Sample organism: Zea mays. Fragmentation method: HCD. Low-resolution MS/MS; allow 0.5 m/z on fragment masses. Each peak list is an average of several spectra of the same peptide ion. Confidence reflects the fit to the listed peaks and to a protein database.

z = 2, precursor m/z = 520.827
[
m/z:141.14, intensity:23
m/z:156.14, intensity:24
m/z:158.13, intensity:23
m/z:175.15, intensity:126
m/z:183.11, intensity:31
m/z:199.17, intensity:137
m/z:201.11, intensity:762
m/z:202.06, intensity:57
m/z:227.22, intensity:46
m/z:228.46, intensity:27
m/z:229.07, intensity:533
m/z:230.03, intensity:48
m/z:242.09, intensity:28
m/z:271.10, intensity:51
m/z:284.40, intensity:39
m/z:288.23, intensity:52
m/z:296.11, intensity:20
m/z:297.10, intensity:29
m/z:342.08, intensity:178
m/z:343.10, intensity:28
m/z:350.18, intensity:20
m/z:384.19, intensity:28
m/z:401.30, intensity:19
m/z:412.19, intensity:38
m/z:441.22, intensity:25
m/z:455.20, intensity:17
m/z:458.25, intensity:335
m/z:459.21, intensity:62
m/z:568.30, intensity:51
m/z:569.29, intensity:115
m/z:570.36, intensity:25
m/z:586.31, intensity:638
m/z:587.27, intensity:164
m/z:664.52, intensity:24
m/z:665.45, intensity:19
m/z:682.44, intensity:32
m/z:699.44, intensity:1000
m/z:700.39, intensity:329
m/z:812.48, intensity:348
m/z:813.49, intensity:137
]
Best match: DLIIQGLLR
Conf.: 99%
Matched intensity: 89%
Bond coverage: 7 of 8
Marked peaks: {"158.13": "y1-NH3", "175.15": "y1", "201.11": "a2", "229.07": "b2", "271.10": "y2-NH3", "288.23": "y2", "342.08": "b3", "384.19": "y3-NH3", "401.30": "y3", "441.22": "y4-NH3", "455.20": "b4", "458.25": "y4", "459.21": "y4 13C", "568.30": "y5-H2O", "569.29": "y5-NH3", "570.36": "y5-NH3 13C", "586.31": "y5", "587.27": "y5 13C", "682.44": "y6-NH3", "699.44": "y6", "700.39": "y6 13C", "812.48": "y7", "813.49": "y7 13C"}